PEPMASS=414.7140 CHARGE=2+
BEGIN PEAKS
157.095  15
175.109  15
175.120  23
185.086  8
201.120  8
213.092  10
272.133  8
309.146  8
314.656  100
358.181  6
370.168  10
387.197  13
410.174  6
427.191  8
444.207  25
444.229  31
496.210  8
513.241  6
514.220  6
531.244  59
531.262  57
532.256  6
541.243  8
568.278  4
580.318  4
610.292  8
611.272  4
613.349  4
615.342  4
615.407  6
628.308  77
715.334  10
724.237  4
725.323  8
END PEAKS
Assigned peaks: y1 +R at 175.120 | y3 +PD at 387.197 | y4 +G at 444.229 | y5 +S at 531.244 | y6 +P at 628.308 | y6++ at 314.656 | y7 +S at 715.334 | b2 +LS at 201.120 | y2-H2O at 272.133 | y3-NH3 at 370.168 | y4-NH3 at 427.191 | y5-H2O at 513.241 | y5-NH3 at 514.220 | y6-H2O at 610.292 | y6-NH3 at 611.272
Possible peptides:
#1 LSPSGPDR (0.99)
Formula: C34H57N11O13; Calculated monoisotopic mass: 827.4137 Da; Precursor error: -0.3 ppm; Backbone bonds with an ion: 6 of 7; Residues whose order the peaks leave open: P6-D7

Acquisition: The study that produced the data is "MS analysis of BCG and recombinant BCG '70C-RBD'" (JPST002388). Experimental condition: organism: Mycobacterium bovis BCG; medium: Sauton medium; extract: SDS-PAGE gel band, in-gel trypsin digest. Enzyme used for proteolysis: trypsin. Measurements were performed with TripleTOF 5600 as the instrument.